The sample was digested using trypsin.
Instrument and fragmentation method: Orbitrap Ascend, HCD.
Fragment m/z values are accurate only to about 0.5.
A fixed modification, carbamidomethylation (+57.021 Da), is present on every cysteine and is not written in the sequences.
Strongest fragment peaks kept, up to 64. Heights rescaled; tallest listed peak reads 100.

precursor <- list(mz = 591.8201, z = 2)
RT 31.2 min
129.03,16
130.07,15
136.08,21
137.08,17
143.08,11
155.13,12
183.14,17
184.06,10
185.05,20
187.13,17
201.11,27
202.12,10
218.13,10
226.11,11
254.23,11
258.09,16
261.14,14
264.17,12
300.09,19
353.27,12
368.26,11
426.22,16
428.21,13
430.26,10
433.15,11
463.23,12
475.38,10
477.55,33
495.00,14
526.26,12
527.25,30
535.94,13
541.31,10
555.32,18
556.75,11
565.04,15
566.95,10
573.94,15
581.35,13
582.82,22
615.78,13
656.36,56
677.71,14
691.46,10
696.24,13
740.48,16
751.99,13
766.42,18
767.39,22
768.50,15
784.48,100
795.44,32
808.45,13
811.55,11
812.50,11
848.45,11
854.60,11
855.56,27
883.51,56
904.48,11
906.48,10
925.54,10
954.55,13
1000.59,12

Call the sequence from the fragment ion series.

Given a precursor m/z of 591.8201 and a charge of 2+, the neutral mass equals 1181.626 Da.

Start at 19.018 (water plus a proton) and follow the y series from the C-terminus:
y? 185.05: +166.03 = residues left unassigned
y? 426.22: +241.17 = a gap that fits K/Q + L/I (order open)
y? 555.32: +129.10 = E
y? 656.36: +101.04 = T
y? 784.48: +128.12 = K/Q
y? 883.51: +99.03 = V
Last y -> MH+ (whole peptide): 299.12 = a gap that fits L/I + W (order open)

b series, read from the N-terminus, starting from a proton (1.007):
b? 187.13: +186.12 = a gap that fits W, or A + D, or E + G, or S + V (order open)
b? 300.09: +112.96 = L/I
b? 527.25: +227.16 = a gap that fits A + R, or K/Q + V, or L/I + N (order open)

Partial sequence: [186.12 Da]LV(K/Q)TE[241.17 Da][166.03 Da]. Each L may be isoleucine.

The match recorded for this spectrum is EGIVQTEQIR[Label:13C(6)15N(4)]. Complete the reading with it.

Gap 186.12 -> EG (186.064)
Gap 241.17 -> QI (241.143)
Gap 166.03 -> R[Label:13C(6)15N(4)] (166.109)
Peptide mass: 1181.628 Da (calculated).

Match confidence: almost certain
Peaks accounted for: 784.48 y6, 656.36 y5, 883.51 y7, 527.25 b5, 582.82 precursor-18^2, 767.39 y6-17, 185.05 y1, 300.09 b3, 555.32 y4, 766.42 y6-18, 187.13 b2, 426.22 y3